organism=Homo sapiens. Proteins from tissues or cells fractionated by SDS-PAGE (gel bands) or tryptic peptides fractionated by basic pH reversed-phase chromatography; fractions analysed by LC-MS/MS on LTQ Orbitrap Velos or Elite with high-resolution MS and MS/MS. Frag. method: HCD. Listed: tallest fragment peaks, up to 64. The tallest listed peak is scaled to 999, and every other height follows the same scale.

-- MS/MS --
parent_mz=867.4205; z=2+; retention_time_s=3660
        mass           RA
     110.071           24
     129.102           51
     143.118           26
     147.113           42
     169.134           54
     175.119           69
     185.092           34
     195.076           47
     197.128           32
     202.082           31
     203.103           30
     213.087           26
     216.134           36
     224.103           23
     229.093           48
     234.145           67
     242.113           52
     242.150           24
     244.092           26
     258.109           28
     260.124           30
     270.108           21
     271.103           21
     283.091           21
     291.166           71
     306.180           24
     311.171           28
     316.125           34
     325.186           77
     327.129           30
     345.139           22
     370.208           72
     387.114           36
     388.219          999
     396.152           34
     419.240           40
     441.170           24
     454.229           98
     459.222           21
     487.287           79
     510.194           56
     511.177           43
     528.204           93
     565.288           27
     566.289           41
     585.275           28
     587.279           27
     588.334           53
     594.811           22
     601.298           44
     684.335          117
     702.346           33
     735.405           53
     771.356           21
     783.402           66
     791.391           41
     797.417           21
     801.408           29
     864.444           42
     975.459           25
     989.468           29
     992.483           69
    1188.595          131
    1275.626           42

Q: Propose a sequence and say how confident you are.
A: ETGGNSPVQEFTVPGSK
Chance of being right: 99%

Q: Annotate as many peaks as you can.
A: y1 at 147.113, y2 at 234.145, y3 at 291.166, y4 at 388.219, y5 at 487.287, y6 at 588.334, y7 at 735.405, y8 at 864.444, y11²⁺ at 594.811, b4 at 345.139, y1-H2O at 129.102, y2-H2O at 216.134, y4-H2O at 370.208, b2-H2O at 213.087, b3-H2O at 270.108, b4-H2O at 327.129, b5-H2O at 441.170, b6-H2O at 528.204, a2 at 203.103, a3 at 260.124, internal-PV-CO at 169.134, internal-SP at 185.092, internal-PV at 197.128, internal-NS at 202.082, internal-PGS-H2O at 224.103, internal-GGN at 229.093, internal-PGS at 242.113, internal-QE at 258.109, internal-GGNS at 316.125, internal-PVQ at 325.186, internal-PVQE at 454.229, internal-PVQEF at 601.298, internal-PVQEFT at 702.346